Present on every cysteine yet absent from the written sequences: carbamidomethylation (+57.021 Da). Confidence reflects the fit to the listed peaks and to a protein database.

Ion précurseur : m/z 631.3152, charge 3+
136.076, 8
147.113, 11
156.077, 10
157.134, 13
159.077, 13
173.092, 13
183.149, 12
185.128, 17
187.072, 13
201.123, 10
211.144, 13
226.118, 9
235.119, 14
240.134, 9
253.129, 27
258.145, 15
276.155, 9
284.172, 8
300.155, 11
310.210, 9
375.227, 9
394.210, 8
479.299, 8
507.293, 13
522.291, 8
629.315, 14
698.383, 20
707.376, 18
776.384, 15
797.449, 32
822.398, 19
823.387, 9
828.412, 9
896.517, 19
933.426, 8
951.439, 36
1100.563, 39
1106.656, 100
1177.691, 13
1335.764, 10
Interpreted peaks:
147.113	y1 +K
276.155	y2 +E
375.227	y3 +V
522.291	y4 +F
707.376	y6 +AN
822.398	y7 +D
951.439	y8 +E
185.128	b2 +LA
828.412	b9
258.145	y2-H2O
933.426	y8-H2O
157.134	a2
300.155	int. LAD
Putative peptide: LALADAGDTLEDANFVEK
Probability: 99%
Modified residues: none; Chemical formula: C82H130N20O31; Precursor error: +1.4 ppm; Matched intensity: 28%; Taxon: Nematostella vectensis; Precursor neutral mass: 1890.924 Da

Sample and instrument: The sample derives from Nematostella vectensis. Proteolysis: trypsin. MS used: Q Exactive. Fragments with a clear isotope pattern were recalculated as singly charged ions.